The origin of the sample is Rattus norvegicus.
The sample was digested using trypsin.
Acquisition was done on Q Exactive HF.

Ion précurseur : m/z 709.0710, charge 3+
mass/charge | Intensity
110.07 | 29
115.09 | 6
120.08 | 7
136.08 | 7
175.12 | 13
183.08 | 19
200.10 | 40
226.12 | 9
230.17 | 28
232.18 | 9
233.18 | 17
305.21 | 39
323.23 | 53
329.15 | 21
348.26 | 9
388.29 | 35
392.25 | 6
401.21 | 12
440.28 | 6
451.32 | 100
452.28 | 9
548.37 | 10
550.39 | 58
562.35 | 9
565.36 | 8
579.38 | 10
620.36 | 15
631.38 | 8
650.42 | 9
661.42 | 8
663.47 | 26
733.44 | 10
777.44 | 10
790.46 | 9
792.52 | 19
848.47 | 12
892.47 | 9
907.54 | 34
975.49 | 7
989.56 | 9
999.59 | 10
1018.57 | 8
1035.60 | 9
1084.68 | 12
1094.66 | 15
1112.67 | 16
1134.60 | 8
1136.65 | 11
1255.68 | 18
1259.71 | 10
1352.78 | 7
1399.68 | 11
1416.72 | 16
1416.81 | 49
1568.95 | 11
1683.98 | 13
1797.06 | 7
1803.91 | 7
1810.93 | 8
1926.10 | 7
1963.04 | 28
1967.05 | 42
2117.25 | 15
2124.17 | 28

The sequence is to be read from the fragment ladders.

Neutral mass 2124.191 Da (precursor m/z 709.0710, 3+).

We read the y series from the C-terminus, starting from water plus a proton (19.018):
y1 451.32: +432.30 = K(+304.21)
y2 550.39: +99.07 = V
y3 663.47: +113.08 = L/I
y4 792.52: +129.05 = E
y5 907.54: +115.02 = D
y6 1035.60: +128.06 = Q
y7 1136.65: +101.05 = T
y8 1568.95: +432.30 = K(+304.21)
y9 1683.98: +115.03 = D
y10 1797.06: +113.08 = L/I
y11 1926.10: +129.04 = E
Going from the last y ion to the whole peptide (MH+): 199.10 = maybe A + Q; order not shown

The b series goes from the N-terminus, and its starting value is a proton (1.007):
b2 200.10: +199.09 = maybe A + Q; order not shown
b3 329.15: +129.05 = E
b? 989.56: +660.41 = residues not identified by this step

These singly charged ions give only part of the sequence: <gap 199.09>ELDK[TMTpro]TQDELVK[TMTpro]. Mass does not tell L from I, so L stands for either.

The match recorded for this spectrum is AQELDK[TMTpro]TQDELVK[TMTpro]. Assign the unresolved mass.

199.09 = AQ (calculated 199.096)
Its calculated mass is 2124.192 Da, and the precursor gives 2124.191.

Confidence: 99%
Annotation:
183.08  b2-NH3+
200.10  b2+
305.21  whole tag
329.15  b3+
451.32  y1+
550.39  y2+
661.42  internal-LDK[TMTpro]
663.47  y3+
777.44  internal-DK[TMTpro]TQ
790.46  internal-ELDK[TMTpro]
792.52  y4+
907.54  y5+
989.56  b6+
1018.57  y6-NH3+
1035.60  y6+
1136.65  y7+
1568.95  y8+
1683.98  y9+
1797.06  y10+
1926.10  y11+